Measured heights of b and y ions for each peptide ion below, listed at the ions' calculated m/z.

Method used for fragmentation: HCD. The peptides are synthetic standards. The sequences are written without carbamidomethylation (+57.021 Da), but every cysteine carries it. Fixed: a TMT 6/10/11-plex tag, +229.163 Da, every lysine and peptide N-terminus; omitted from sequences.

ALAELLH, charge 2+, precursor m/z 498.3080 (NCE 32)
156.08 100 y1+
269.16 13 y2+
301.21 3 b1+
382.24 2 y3+
414.29 5 b2+
485.33 7 b3+
614.37 47 b4+
727.46 57 b5+
840.54 30 b6+

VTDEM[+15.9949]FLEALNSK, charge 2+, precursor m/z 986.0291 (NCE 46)
329.24 54 b1+
376.28 28 y1+
430.29 20 b2+
463.31 28 y2+
545.31 100 b3+
577.35 21 y3+
674.36 53 b4+
690.43 10 y4+
761.47 10 y5+
821.39 4 b5+
890.51 3 y6+
968.46 2 b6+
1003.60 2 y7+
1150.67 1 y8+

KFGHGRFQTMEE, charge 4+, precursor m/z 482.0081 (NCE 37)
148.06 92 y1+
277.10 4 y2+
294.22 13 b1++
310.20 5 b4+++
367.75 7 b2++
381.24 24 b6+++
396.26 24 b3++
430.26 22 b7+++
464.79 12 b4++
472.95 78 b8+++
493.30 9 b5++
506.63 100 b9+++
550.31 35 b10+++
571.35 6 b6++
587.43 3 b1+
593.32 24 b11+++
644.89 11 b7++
708.92 17 b8++
759.44 18 b9++
824.96 3 b10++

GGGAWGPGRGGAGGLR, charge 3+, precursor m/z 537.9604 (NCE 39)
175.12 83 y1+
287.19 5 b1+
288.20 3 y2+
344.21 3 b2+
401.23 15 b3+
402.25 9 y4+
449.25 11 y10++
472.27 69 b4+
473.28 14 y5+
477.77 14 y11++
513.28 13 b9++
530.30 12 y6+
541.79 3 b10++
570.30 9 b11++
570.80 8 y12++
587.33 64 y7+
605.82 7 b12++
606.32 5 y13++
634.33 16 b13++
634.83 11 y14++
658.35 28 b5+
662.84 100 b14++
663.34 68 y15++
715.37 51 b6+
719.38 47 b15++
869.45 4 b8+

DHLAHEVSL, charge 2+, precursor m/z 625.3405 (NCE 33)
110.07 8 immonium H
219.13 5 y2+
345.20 4 b1+
402.22 29 b5++
453.25 7 y8++
466.74 100 b6++
482.26 5 b2+
516.28 36 b7++
559.79 15 b8++
584.30 4 y5+
595.34 10 b3+
655.34 1 y6+
666.38 22 b4+
803.44 4 b5+
905.48 1 y8+
932.48 2 b6+

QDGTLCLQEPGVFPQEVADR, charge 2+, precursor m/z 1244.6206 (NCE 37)
175.12 69 y1+
290.15 6 y2+
358.23 43 b1+
361.18 12 y3+
460.25 27 y4+
473.26 100 b2+
530.28 19 b3+
589.29 7 y5+
631.32 44 b4+
744.41 31 b5+
814.41 41 y7+
904.44 31 b6+
961.47 15 y8+
1017.52 16 b7+
1060.54 2 y9+
1117.56 10 y10+
1145.58 19 b8+
1214.62 52 y11+
1274.62 22 b9+
1343.66 6 y12+
1428.70 2 b11+
1471.72 3 y13+
1527.77 2 b12+
1584.80 2 y14+

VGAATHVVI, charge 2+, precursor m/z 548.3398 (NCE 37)
231.17 3 y2+
329.24 2 b1+
383.72 100 b6++
384.22 31 y8++
433.26 20 b7++
457.30 4 b3+
482.79 3 b8++
528.33 16 b4+
629.38 80 b5+
766.44 10 b6+
767.44 3 y8+

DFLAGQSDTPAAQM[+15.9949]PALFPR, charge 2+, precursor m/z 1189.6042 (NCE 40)
175.12 11 y1+
272.17 22 y2+
345.20 100 b1+
419.24 9 y3+
492.27 86 b2+
532.32 5 y4+
603.36 2 y5+
605.35 70 b3+
676.39 43 b4+
700.41 31 y6+
733.41 22 b5+
861.47 20 b6+
948.50 8 b7+
1063.53 35 b8+
1164.57 18 b9+
1214.64 1 y11+
1261.63 1 b10+
1332.66 7 b11+
1403.70 5 b12+
1531.76 2 b13+

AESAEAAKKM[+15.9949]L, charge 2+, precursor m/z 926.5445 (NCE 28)
301.21 38 b1+
430.25 63 b2+
517.28 20 b3+
568.37 25 y6++
588.32 27 b4+
608.85 11 b8++
636.40 32 y3+
711.92 45 y9++
717.36 58 b5+
776.44 27 y10++
787.48 95 b9++
788.40 32 b6+
861.00 100 b10++
993.65 16 y4+
1064.69 15 y5+
1135.73 24 y6+
1216.69 18 b8+
1264.77 11 y7+
1422.84 18 y9+

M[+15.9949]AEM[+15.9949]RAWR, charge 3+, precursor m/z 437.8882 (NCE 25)
175.12 17 y1+
368.19 100 y5++
432.24 25 y3+
448.24 8 b2+
569.27 8 b7++
577.29 58 b3+

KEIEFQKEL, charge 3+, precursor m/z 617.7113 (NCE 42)
132.10 3 y1+
294.22 14 b1++
358.74 100 b2++
415.28 26 b3++
479.80 59 b4++
553.34 18 b5++
587.43 8 b1+
617.37 26 b6++
618.40 46 y3+
716.47 13 b2+
746.46 12 y4+
829.55 5 b3+
893.53 13 y5+
958.60 12 b4+
1022.57 11 y6+
1105.67 6 b5+
1135.66 5 y7+
1233.72 5 b6+
1264.70 4 y8+